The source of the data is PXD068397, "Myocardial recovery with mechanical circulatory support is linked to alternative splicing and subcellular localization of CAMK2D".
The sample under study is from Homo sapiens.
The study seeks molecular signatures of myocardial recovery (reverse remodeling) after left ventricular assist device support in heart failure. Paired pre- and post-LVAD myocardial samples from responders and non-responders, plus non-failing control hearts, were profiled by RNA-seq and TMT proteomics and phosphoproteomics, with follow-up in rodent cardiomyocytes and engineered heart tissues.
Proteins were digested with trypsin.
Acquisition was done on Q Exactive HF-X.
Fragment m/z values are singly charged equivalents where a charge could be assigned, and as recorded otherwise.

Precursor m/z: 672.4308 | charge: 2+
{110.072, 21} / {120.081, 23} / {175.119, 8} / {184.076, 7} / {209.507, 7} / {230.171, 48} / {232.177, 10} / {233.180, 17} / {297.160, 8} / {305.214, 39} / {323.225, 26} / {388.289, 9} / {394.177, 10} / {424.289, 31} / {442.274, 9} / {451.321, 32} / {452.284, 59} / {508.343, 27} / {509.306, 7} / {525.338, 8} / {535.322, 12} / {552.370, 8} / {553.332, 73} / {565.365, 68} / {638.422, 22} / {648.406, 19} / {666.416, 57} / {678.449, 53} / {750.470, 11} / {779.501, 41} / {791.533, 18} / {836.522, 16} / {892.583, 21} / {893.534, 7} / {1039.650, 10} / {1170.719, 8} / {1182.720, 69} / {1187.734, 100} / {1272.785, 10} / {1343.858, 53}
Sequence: (+304.21)-FTILGGK(+304.21)
Probability: 99%
Calculated mass: 1342.8470 Da
Intensity explained: 62%
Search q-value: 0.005
Protein: ATP-dependent zinc metalloprotease YME1L1 (YME1L1, Q96TA2)
Organism: Homo sapiens
Observed mass: 1342.847 Da
Order not fixed by the main ion series: none
Peak annotations: 451.321 y1; 508.343 y2; 565.365 y3; 678.449 y4; 791.533 y5; 892.583 y6; 452.284 b1; 553.332 b2; 666.416 b3; 779.501 b4; 836.522 b5; 535.322 b2-H2O; 648.406 b3-H2O; 424.289 a1; 525.338 a2; 638.422 a3; 1343.858 parent; 120.081 immonium F; 305.214 cleaved tag